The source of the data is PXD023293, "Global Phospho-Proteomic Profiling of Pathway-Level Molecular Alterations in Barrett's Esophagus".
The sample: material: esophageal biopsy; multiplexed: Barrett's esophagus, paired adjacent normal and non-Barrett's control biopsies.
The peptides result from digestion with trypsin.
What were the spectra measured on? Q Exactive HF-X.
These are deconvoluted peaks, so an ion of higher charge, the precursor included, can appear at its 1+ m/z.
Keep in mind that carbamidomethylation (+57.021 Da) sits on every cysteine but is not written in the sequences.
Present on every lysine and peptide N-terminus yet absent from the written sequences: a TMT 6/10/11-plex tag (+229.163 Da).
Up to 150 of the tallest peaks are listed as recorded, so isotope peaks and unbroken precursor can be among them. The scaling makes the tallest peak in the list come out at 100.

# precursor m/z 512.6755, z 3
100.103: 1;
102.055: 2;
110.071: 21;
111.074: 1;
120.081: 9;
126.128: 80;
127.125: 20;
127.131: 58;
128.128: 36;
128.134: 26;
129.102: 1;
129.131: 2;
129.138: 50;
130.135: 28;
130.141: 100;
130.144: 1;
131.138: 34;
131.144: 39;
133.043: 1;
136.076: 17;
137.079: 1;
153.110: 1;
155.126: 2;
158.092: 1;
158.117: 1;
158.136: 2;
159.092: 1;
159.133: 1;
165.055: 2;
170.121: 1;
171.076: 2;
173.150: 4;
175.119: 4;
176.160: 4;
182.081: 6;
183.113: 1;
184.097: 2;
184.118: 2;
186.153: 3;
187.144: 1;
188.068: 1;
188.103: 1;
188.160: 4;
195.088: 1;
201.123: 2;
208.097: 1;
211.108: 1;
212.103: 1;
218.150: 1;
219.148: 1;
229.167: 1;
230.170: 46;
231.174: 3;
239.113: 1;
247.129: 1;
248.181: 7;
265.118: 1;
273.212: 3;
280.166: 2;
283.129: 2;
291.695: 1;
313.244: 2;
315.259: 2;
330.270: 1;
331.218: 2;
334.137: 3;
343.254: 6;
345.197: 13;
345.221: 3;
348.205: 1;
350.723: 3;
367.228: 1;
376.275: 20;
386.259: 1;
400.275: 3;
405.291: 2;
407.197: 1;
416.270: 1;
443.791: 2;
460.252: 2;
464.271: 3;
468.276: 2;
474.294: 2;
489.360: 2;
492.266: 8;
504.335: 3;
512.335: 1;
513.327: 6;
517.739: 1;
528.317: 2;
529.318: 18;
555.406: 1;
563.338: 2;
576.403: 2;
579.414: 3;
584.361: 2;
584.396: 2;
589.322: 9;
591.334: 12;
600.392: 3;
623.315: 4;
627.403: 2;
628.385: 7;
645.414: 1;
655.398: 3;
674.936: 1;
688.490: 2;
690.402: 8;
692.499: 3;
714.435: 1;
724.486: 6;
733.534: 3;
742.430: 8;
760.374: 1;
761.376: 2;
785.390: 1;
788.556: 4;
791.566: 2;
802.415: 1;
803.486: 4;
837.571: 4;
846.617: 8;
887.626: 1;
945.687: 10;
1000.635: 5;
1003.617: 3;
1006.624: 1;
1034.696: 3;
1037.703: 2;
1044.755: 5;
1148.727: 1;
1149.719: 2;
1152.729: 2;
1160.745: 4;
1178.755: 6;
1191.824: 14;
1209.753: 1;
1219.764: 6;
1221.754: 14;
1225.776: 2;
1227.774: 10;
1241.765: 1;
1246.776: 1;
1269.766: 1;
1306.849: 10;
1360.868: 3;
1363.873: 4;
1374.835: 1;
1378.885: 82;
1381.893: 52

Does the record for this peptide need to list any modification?
The answer is no.

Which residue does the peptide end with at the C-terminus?
K = lysine.

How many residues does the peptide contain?
7 residues.

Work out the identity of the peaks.
376.275 (y1 +K) | 733.534 (y2 +K) | 846.617 (y3 +L) | 945.687 (y4 +V) | 1044.755 (y5 +V) | 1191.824 (y6 +F) | 345.197 (b1 +D) | 492.266 (b2 +F) | 591.334 (b3 +V) | 690.402 (b4 +V) | 803.486 (b5 +L) | 1160.745 (b6 +K) | 464.271 (a2) | 563.338 (a3) | 120.081 (imm F) | 230.170 (tag ion) | 126.128 (reporter ion) | 127.125 (reporter ion) | 127.131 (reporter ion) | 128.128 (reporter ion) | 128.134 (reporter ion) | 129.131 (reporter ion) | 129.138 (reporter ion) | 130.135 (reporter ion) | 130.141 (reporter ion) | 130.144 (reporter ion) | 131.138 (reporter ion) | 131.144 (reporter ion) | 231.174 (tag ion iso1)

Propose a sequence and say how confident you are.
#1 DFVVLKK, probability 99%

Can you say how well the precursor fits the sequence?
The calculated m/z comes out at 512.6758, for an error of -0.6 ppm.

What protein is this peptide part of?
Keratin, type II cytoskeletal 78 (KRT78, Q8N1N4), residues 214 to 220 (other genes whose proteins hold it: 2).